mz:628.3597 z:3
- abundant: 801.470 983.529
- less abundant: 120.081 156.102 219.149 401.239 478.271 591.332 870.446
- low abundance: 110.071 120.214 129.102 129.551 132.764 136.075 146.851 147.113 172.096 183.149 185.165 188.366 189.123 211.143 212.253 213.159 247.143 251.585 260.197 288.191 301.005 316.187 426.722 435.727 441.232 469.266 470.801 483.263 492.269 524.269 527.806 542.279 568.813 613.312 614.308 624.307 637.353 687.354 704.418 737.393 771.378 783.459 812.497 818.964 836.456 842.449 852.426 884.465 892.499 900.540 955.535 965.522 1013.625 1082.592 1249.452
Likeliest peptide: VFTGHAGK[+72.0211]LVPLTETIK
Conf.: highly likely, 90%
PTMs: lactylation on K8
Mass error: +0.5 ppm
Intensity explained: 73%
Backbone bonds with an ion: 10 of 16
Source protein: ATP synthase subunit beta (LOC113218387, A0A6J1TNW4)
Precursor neutral mass: 1882.057 Da
Cleavage: one end was not made by the enzyme
Residues whose order the peaks leave open: T3-A6, G7-K8, T13-T15
Ion assignments:
m/z 147.113: y1
m/z 260.197: y2
m/z 591.332: y5
m/z 704.418: y6
m/z 801.470: y7
m/z 401.239: y7^2
m/z 900.540: y8
m/z 1013.625: y9
m/z 818.964: y15^2
m/z 892.499: y16^2
m/z 247.143: b2
m/z 613.312: b6
m/z 870.446: b8
m/z 435.727: b8^2
m/z 983.529: b9
m/z 492.269: b9^2
m/z 1082.592: b10
m/z 129.102: y1-18
m/z 783.459: y7-18
m/z 426.722: b8-18^2
m/z 965.522: b9-18
m/z 483.263: b9-18^2
m/z 219.149: a2
m/z 842.449: a8
m/z 955.535: a9
m/z 183.149: internal PL-28
m/z 185.165: internal LV-28
m/z 211.143: internal PL
m/z 213.159: internal LV
m/z 441.232: internal PLTE
m/z 542.279: internal PLTET
m/z 110.071: Imm-H
m/z 120.081: Imm-F

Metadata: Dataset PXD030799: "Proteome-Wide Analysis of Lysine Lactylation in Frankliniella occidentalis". The sample material stems from Frankliniella sp. BIOUG14947-G11. Recorded for this sample: material: whole insect; extract: anti-lactyllysine immunoaffinity enrichment. Protein digestion was performed with trypsin. The instrument was Q Exactive HF, and the fragmentation method was HCD.